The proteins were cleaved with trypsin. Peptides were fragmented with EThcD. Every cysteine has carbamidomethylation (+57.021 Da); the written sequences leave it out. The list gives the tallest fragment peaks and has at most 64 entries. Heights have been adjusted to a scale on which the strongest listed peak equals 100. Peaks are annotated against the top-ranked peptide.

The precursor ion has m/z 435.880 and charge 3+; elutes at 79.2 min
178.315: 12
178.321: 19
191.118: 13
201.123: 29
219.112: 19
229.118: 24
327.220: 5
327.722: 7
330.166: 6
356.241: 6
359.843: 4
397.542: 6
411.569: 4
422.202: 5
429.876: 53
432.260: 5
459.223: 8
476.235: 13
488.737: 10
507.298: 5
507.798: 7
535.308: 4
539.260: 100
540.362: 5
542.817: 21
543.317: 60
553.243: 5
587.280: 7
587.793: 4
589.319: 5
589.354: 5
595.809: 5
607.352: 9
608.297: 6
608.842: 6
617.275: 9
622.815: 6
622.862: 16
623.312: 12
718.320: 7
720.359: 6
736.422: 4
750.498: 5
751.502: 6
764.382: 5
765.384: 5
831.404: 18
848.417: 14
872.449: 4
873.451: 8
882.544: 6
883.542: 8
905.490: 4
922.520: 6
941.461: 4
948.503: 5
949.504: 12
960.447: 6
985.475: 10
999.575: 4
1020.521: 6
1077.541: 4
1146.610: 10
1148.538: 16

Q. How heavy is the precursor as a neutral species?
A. M = (m/z − 1.00728) × 3 = 1304.618 Da.

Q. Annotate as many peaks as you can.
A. y7^2+ 488.737 | y8^2+ 539.260 | y8^3+ 359.843 | z3 459.223 | z4 587.280 | z5 718.320 | z7 960.447 | z9^2+ 587.793 | b2 229.118 | b3 330.166 | c4 476.235 | c5 589.319 | c6 720.359 | c7 848.417 | c8 985.475 | c9 1148.538 | a2 201.123 | parent-H2O^3+ 429.876

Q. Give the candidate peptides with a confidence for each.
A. DLTELMQHYR
How sure: 99%